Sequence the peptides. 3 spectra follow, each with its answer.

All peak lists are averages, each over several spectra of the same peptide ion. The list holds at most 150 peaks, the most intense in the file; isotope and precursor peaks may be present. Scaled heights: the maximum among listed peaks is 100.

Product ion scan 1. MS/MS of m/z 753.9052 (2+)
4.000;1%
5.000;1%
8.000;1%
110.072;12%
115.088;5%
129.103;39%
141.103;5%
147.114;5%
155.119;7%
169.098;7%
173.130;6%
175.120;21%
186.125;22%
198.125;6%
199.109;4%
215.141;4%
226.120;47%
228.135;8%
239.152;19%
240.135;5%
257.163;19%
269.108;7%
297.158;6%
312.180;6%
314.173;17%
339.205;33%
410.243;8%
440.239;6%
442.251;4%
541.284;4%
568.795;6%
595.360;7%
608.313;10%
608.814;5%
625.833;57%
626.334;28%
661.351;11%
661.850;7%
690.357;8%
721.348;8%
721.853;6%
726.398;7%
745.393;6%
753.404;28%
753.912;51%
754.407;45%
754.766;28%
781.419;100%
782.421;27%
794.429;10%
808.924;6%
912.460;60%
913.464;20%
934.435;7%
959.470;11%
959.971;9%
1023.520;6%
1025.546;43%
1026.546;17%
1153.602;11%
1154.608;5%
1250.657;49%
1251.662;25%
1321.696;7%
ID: GKAPQIMPMLQHR - 99%
Modified residues: none
Formula: C65H111N21O16S2
Calculated mass: 1505.7959 Da
Annotation:
110.072 → imm H
169.098 → b2-NH3
175.120 → y1
186.125 → b2
198.125 → int(PQ-CO)
226.120 → int(PQ)
239.152 → b3-H2O
240.135 → b3-NH3
257.163 → b3
297.158 → int(APQ)
312.180 → y2
339.205 → int(PQI)
410.243 → int(APQI)
440.239 → y3
568.795 → y9-NH3^2+
595.360 → b6
625.833 → y10^2+
626.334 → y10^2+ isotope
661.351 → y11^2+
661.850 → y11^2+ isotope
726.398 → b7
745.393 → p-NH3^2+
753.912 → p^2+
754.407 → p^2+ isotope
781.419 → y6
782.421 → y6 isotope
912.460 → y7
913.464 → y7 isotope
1025.546 → y8
1026.546 → y8 isotope
1153.602 → y9
1154.608 → y9 isotope
1250.657 → y10
1251.662 → y10 isotope
1321.696 → y11

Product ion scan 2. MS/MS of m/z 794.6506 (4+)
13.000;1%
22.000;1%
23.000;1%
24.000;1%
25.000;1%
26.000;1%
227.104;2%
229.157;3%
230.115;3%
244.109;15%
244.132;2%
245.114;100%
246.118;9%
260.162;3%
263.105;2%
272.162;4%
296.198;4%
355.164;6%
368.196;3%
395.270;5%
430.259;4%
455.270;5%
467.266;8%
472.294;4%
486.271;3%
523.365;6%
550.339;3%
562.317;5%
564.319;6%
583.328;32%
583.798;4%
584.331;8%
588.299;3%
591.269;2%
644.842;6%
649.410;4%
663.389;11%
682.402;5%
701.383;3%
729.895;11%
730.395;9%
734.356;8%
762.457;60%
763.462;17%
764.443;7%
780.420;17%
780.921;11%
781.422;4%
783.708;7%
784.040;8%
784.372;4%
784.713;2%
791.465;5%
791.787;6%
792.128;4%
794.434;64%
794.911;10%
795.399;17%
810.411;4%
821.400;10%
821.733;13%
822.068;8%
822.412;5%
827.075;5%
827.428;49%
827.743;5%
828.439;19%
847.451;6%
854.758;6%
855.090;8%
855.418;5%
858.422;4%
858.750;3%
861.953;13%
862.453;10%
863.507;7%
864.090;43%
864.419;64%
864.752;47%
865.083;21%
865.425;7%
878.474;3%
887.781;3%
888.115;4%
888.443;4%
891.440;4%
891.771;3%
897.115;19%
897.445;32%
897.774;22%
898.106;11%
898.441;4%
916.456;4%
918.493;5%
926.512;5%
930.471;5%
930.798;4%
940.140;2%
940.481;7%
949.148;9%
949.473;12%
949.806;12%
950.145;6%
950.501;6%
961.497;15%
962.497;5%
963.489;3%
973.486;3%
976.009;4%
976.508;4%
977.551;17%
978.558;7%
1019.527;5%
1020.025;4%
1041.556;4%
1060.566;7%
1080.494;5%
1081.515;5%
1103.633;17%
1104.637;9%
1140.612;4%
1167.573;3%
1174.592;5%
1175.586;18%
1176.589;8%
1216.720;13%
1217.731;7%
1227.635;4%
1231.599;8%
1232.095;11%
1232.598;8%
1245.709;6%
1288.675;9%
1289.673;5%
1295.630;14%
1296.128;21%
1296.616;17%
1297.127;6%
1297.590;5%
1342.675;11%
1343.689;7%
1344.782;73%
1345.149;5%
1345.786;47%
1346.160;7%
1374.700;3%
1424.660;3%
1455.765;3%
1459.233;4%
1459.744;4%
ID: GWEGVHWLDSEKPEQARDEVLQVVGAIAG - 90%
Modified residues: none
Formula: C141H215N39O45
Calculated mass: 3174.5734 Da
Organism: Escherichia coli
Annotation:
244.109 → b2
260.162 → y3
783.708 → b20^3+
784.040 → b20^3+ isotope
784.372 → b20^3+ 2nd isotope
784.713 → b20^3+ 3rd isotope
821.400 → b21^3+
821.733 → b21^3+ isotope
822.068 → b21^3+ 2nd isotope
822.412 → b21^3+ 3rd isotope
864.090 → b22^3+
864.419 → b22^3+ isotope
864.752 → b22^3+ 2nd isotope
865.083 → b22^3+ 3rd isotope
897.115 → b23^3+
897.445 → b23^3+ isotope
897.774 → b23^3+ 2nd isotope
898.106 → b23^3+ 3rd isotope
949.148 → b25^3+
949.473 → b25^3+ isotope
949.806 → b25^3+ 2nd isotope
950.145 → b25^3+ 3rd isotope
1080.494 → b9
1081.515 → b9 isotope
1231.599 → b21^2+
1232.095 → b21^2+ isotope
1232.598 → b21^2+ 2nd isotope
1295.630 → b22^2+
1296.128 → b22^2+ isotope
1296.616 → b22^2+ 2nd isotope
1297.127 → b22^2+ 3rd isotope
1345.149 → b23^2+
1424.660 → b12

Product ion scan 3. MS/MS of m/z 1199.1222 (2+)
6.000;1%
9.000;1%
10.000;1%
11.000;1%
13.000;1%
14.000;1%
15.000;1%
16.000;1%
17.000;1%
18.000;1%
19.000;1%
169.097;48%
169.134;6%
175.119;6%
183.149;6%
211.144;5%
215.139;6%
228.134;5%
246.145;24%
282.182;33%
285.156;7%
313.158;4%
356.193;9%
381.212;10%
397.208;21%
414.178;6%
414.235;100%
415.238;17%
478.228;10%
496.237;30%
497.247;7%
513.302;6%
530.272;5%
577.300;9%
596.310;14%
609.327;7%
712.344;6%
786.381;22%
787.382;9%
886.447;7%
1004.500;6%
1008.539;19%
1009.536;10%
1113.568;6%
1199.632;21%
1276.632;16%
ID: GVQAMLDAVIDYLPSPVDVPAIN - 90%
Modified residues: none
Formula: C108H173N25O34S
Calculated mass: 2396.2297 Da
Organism: Escherichia coli
Annotation:
169.097 → int(PA)
183.149 → int(LP-CO)
211.144 → int(LP)
228.134 → y2-H2O
246.145 → y2
282.182 → int(PAI)
285.156 → b3
356.193 → b4
381.212 → int(PSPV)
397.208 → y4-NH3
414.235 → y4
415.238 → y4 isotope
496.237 → int(PSPVD)
497.247 → int(PSPVD) isotope
513.302 → y5
786.381 → b8
787.382 → b8 isotope
1008.539 → y10
1009.536 → y10 isotope
1113.568 → b11
1276.632 → b12

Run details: The sample originates from Escherichia coli. Fragmentation by HCD.